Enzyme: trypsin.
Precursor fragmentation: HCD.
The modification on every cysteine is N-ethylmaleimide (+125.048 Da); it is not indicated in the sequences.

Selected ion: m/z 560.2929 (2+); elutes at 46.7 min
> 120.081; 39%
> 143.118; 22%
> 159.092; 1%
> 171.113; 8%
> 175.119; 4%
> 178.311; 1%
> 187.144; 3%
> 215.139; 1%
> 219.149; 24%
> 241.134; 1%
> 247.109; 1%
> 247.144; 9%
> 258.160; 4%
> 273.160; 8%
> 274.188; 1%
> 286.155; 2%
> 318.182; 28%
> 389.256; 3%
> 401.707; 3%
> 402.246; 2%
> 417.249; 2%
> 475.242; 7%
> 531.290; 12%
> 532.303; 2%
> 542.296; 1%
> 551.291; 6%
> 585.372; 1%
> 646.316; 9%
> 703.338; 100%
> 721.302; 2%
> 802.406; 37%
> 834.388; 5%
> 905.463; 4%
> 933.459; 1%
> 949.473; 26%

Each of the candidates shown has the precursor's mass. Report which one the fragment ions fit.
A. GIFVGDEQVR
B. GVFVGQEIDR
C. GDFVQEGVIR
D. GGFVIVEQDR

A, namely GIFVGDEQVR.

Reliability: very strong
Marked peaks:
m/z 175.119: y1
m/z 274.188: y2
m/z 402.246: y3
m/z 531.290: y4
m/z 646.316: y5
m/z 703.338: y6
m/z 802.406: y7
m/z 401.707: y7++
m/z 949.473: y8
m/z 475.242: y8++
m/z 171.113: b2
m/z 318.182: b3
m/z 417.249: b4
m/z 143.118: a2
m/z 389.256: a4
m/z 551.291: p-H2O++
m/z 219.149: FV-CO internal
m/z 247.144: FV internal
m/z 120.081: F immonium